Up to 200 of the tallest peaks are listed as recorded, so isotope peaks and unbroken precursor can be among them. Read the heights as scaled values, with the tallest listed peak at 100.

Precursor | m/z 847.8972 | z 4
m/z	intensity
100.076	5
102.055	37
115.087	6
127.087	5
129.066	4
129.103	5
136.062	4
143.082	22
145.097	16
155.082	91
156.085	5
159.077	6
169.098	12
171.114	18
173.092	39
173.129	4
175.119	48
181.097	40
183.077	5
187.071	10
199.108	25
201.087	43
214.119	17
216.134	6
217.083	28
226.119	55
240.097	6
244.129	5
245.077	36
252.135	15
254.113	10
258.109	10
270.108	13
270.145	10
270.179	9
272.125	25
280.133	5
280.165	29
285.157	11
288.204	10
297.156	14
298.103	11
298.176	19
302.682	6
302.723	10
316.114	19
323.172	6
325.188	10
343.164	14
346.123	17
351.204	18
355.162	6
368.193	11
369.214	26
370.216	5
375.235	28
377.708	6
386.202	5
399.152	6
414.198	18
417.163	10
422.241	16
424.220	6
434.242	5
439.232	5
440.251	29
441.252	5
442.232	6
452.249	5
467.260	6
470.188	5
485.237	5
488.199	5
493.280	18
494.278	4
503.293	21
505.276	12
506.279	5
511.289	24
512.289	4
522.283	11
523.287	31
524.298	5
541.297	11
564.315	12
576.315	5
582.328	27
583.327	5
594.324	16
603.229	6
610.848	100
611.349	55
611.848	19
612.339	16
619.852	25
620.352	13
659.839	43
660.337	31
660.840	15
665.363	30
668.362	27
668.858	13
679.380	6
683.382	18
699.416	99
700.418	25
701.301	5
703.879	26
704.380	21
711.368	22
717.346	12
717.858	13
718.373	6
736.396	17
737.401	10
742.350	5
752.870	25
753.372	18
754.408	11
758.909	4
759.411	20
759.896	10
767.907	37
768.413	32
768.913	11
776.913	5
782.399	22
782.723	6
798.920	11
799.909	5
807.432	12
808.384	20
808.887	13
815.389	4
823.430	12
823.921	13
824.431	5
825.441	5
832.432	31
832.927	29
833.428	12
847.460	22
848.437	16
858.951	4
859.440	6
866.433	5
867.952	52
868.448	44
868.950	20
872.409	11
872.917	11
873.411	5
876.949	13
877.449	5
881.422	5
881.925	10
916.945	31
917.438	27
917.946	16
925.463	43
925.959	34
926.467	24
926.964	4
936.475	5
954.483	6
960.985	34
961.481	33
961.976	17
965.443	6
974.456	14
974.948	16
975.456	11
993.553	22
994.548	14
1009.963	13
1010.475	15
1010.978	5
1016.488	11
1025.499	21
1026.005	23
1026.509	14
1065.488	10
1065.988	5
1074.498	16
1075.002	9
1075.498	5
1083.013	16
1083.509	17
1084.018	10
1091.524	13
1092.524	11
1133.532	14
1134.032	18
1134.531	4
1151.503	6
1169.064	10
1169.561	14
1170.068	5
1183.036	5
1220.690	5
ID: ATAPTVAAAAEATDEADAEQADARPQS[+79.9663]PVQSIR
Estimated probability: 99%
PTMs: phosphorylation on S27
Precursor error: +0.5 ppm
Bonds covered: 23 of 32
Organism: Neurospora crassa
Measured neutral mass: 3387.560 Da
Explained peaks: 610.85 -> y11-H3PO4++, 699.42 -> y6, 155.08 -> b2-H2O, 226.12 -> b3-H2O, 611.35 -> y11-H3PO4++ isotope, 867.95 -> y16-H3PO4++, 175.12 -> y1, 868.45 -> y16-H3PO4++ isotope, 659.84 -> y11++, 201.09 -> internal AE, 925.46 -> y17-H3PO4++, 181.10 -> internal PT-H2O, 173.09 -> b2, 102.06 -> Imm-E, 767.91 -> y14-H3PO4++, 245.08 -> internal DE, 925.96 -> y17-H3PO4++ isotope, 960.99 -> y18-H3PO4++, 961.48 -> y18-H3PO4++ isotope, 768.41 -> y14-H3PO4++ isotope, 832.43 -> y15-H3PO4++, 523.29 -> b6-H2O, 660.34 -> y11++ isotope, 916.95 -> y16++, 665.36 -> b8-H2O, 832.93 -> y15-H3PO4++ isotope, 440.25 -> internal PTVAA, 280.17 -> internal PTV-H2O, 375.24 -> y3, 217.08 -> internal TD, 668.36 -> y12-H3PO4++, 703.88 -> y13-H3PO4++, 369.21 -> internal APTV, 199.11 -> internal PT, 272.13 -> internal AAE, 700.42 -> y6 isotope, 752.87 -> y13++, 511.29 -> internal PTVAAA, 926.47 -> y17-H3PO4++ 2nd isotope, 1026.01 -> y19-H3PO4++ isotope, 143.08 -> internal AA, 993.55 -> y9-H3PO4, 704.38 -> y13-H3PO4++ isotope, 1025.50 -> y19-H3PO4++, 503.29 -> y4, 808.38 -> y14-NH3++, 868.95 -> y16-H3PO4++ 2nd isotope, 611.85 -> y11-H3PO4++ 2nd isotope, 316.11 -> internal DEA, 298.18 -> internal PTV, 753.37 -> y13++ isotope, 683.38 -> b8, 171.11 -> internal VA, 1134.03 -> y21-H3PO4++ isotope, 1083.51 -> y20-H3PO4++ isotope, 961.98 -> y18-H3PO4++ 2nd isotope, 346.12 -> internal TDE, 214.12 -> internal AAA, 736.40 -> b9-H2O, 1083.01 -> y20-H3PO4++, 594.32 -> b7-H2O, 612.34 -> b7, 145.10 -> a2, 1074.50 -> y19++, 660.84 -> y11++ 2nd isotope, 252.14 -> internal TAP-H2O, 343.16 -> internal AAAE, 1169.56 -> y22-H3PO4++ isotope, 994.55 -> y9-H3PO4 isotope, 1026.51 -> y19-H3PO4++ 2nd isotope, 1133.53 -> y21-H3PO4++, 974.46 -> y17++, 1091.52 -> y9, 1009.96 -> y18++, 668.86 -> y12-H3PO4++ isotope, 808.89 -> y14-NH3++ isotope, 833.43 -> y15-H3PO4++ 2nd isotope, 169.10 -> internal AP, 717.35 -> y12++, 807.43 -> b10-H2O, 1092.52 -> y9 isotope, 754.41 -> b9, 768.91 -> y14-H3PO4++ 2nd isotope, 541.30 -> b6, 298.10 -> internal DEA-H2O, 285.16 -> internal AAAA, 872.41 -> y15-H2O++, 872.92 -> y15-H2O++ isotope, 1169.06 -> y22-H3PO4++, 881.93 -> y15++ isotope, 270.15 -> internal TAP, 258.11 -> internal EQ, 187.07 -> internal AD, 1065.49 -> y19-H2O++, 1084.02 -> y20-H3PO4++ 2nd isotope, 254.11 -> internal AAE-H2O, 288.20 -> y2, 417.16 -> internal EATD, 325.19 -> internal PVQ, 737.40 -> b9-H2O isotope, 1075.00 -> y19++ isotope, 442.23 -> b5, 115.09 -> internal AA-CO, 954.48 -> b11, 159.08 -> internal AD-CO, 240.10 -> internal EQ-H2O, 965.44 -> y17-H2O++, 323.17 -> b4-H2O, 216.13 -> a3, 424.22 -> b5-H2O, 1075.50 -> y19++ 2nd isotope, 1220.69 -> y11-H3PO4, 825.44 -> b10, 881.42 -> y15++, 156.09 -> b2-H2O isotope, 441.25 -> internal PTVAA isotope, 873.41 -> y15-H2O++ 2nd isotope, 1170.07 -> y22-H3PO4++ 2nd isotope, 183.08 -> internal AE-H2O, 1065.99 -> y19-H2O++ isotope, 244.13 -> b3, 936.48 -> b11-H2O, 370.22 -> internal APTV isotope, 512.29 -> internal PTVAAA isotope, 1134.53 -> y21-H3PO4++ 2nd isotope, 926.96 -> y17-H3PO4++ 3rd isotope

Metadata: Material from Neurospora crassa was analysed. Recorded for this sample: strain: FGSC 2489; genotype: wild type; medium: Vogel's salts, pre-grown on 2% sucrose; treatment: D-galacturonic acid + L-rhamnose; dose: 1 mM each; time: 2 minute; extract: IMAC phosphopeptide enrichment. Proteins were digested with trypsin. Analysis was carried out on Q Exactive.